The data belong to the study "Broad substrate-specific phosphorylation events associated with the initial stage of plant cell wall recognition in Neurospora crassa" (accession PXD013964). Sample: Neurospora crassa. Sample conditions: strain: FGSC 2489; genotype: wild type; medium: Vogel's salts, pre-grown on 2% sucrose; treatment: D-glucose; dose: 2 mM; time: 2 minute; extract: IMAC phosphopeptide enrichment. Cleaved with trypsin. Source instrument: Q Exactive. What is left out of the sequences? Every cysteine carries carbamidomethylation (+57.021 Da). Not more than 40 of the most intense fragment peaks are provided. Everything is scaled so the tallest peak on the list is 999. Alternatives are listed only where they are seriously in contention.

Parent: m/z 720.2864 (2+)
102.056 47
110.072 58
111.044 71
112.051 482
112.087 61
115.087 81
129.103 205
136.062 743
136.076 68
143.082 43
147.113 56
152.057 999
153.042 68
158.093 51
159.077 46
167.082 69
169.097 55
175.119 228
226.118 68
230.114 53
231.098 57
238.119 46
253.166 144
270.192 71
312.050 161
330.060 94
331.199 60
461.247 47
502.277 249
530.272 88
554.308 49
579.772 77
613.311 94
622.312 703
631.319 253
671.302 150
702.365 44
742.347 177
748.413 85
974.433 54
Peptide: LRYS[Phospho]PDS[Phospho]ASGAR, probability 85%; else something unlisted, probability 15%
Calculated mass: 1438.5643 Da
Error: -4.2 ppm
Source protein: Uncharacterized protein (NCU04661, Q7S3B3)
Location: 649-660
Organism: Neurospora crassa
Measured neutral mass: 1438.558 Da
Residues whose order the peaks leave open: L1-R2, Y3-S7, A8-A11
Labelled peaks:
b4-H3PO4: 502.277
y1: 175.119
y8-H3PO4: 742.347
p-H3PO4^2: 671.302
b2-NH3: 253.166
y6-H3PO4: 530.272
b2: 270.192
immonium Y: 136.076
immonium R-NH3: 112.087
y1-NH3: 158.093
y5: 461.247